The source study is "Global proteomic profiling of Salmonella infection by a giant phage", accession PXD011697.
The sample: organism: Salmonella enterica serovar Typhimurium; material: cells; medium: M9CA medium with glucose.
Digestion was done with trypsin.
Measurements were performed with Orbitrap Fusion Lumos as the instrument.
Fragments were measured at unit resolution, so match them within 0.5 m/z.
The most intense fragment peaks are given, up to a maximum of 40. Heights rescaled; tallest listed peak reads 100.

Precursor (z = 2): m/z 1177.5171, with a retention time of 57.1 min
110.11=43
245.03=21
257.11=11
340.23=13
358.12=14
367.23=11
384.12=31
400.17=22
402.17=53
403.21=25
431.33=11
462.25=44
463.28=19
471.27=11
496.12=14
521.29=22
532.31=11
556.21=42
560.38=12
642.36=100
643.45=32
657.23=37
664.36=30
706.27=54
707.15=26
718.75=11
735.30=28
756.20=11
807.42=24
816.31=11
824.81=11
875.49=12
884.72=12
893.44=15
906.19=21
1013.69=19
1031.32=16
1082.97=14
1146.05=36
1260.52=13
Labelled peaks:
  706.27 y5
  402.17 b3
  462.25 y3
  110.11 immonium H
  384.12 b3-H2O
  664.36 b5
  735.30 b6
  707.15 y5 isotope
  807.42 y6
  521.29 a4
  463.28 y3 isotope
  893.44 b8
  875.49 b8-H2O
Candidate: YTHFDAGTHGFNAQTPM[Oxidation]WEK (90%)
Calculated monoisotopic mass: 2353.0222 Da | Mass error: -1.1 ppm | Explained intensity: 42% | Precursor neutral mass: 2353.020 Da | Residues whose order the peaks leave open: Y1-H3, F4-D5, G7-T8, H9-Q14, P16-M17, W18-K20